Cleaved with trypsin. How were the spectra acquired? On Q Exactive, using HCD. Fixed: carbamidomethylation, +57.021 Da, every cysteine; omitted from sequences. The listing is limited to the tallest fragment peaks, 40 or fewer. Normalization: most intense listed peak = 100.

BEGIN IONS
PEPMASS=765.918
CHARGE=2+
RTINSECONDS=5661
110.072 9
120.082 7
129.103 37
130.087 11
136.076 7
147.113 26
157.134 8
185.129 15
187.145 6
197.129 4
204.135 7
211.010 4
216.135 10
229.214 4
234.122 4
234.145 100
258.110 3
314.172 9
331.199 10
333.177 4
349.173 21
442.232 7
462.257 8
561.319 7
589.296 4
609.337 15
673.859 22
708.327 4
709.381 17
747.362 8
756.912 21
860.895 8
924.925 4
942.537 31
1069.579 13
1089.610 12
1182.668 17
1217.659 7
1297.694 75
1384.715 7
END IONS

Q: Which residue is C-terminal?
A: That is lysine (K).

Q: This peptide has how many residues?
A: It has 13 residues.

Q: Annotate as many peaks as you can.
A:
y(1)	147.11
y(2)	234.15
y(3)	349.17
y(4)	462.26
y(8)	942.54
y(9)	1089.61
y(10)	1217.66
y(10)^2	609.34
y(11)^2	673.86
y(12)^2	709.38
b(2)	185.13
b(3)	314.17
b(4)	442.23
b(5)	589.30
b(9)	1069.58
b(10)	1182.67
b(11)	1297.69
b(12)	1384.72
y(1)-H2O	129.10
y(1)-NH3	130.09
y(2)-H2O	216.14
a(2)	157.13
precursor-H2O^2	756.91
internal-EQ	258.11
imm. F	120.08

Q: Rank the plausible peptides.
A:
#1 LAEQFPRQVLDSK 99%

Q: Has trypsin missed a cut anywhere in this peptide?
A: Missed after R7; count 1.

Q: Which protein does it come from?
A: Transcription factor BTF3 homolog 4 (Btf3l4, Q9CQH7), residues 116 to 128.

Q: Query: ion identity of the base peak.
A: For m/z 234.145, the assignment is y(2): the last 2 residues (SK), charge 1+.